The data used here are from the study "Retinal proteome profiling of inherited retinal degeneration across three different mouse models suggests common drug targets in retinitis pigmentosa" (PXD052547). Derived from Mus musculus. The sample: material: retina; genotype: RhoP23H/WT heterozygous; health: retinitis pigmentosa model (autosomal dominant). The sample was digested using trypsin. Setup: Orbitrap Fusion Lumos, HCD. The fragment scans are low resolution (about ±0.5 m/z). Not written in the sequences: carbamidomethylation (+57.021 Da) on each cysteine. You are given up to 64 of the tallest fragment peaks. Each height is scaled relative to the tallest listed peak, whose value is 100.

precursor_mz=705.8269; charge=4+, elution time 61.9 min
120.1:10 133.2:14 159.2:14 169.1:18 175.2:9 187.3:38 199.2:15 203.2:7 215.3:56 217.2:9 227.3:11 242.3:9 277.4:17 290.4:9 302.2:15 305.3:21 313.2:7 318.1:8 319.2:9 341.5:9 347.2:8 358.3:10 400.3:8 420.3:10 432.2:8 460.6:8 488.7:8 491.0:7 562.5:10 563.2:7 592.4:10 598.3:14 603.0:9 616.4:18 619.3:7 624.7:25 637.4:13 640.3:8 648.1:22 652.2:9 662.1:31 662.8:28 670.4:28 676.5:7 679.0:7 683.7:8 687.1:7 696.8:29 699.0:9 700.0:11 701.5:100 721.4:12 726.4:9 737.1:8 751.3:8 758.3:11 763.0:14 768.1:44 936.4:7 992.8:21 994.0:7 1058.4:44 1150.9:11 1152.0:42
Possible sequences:
  VDSGCWMLYERPNYQGHQYFLR as its M+1 isotope	low
  VDSGCWMLYERPNYQ(deam)GHQYFLR	very low
  VDSGCWMLYERPN(deam)YQGHQYFLR	very low
Precursor neutral mass: 2819.278 Da (M+1 peak)
Peak identities (top candidate): 120.1 [Imm-F], 159.2 [Imm-W], 175.2 [y1], 187.3 [a2], 215.3 [b2], 302.2 [b3], 432.2 [y6++], 598.3 [y4], 624.7 [y14+++], 662.1 [y15+++], 701.5 [precursor-H2O++++], 726.4 [y5], 768.1 [y17+++], 936.4 [y14++], 992.8 [y15++], 1058.4 [y16++]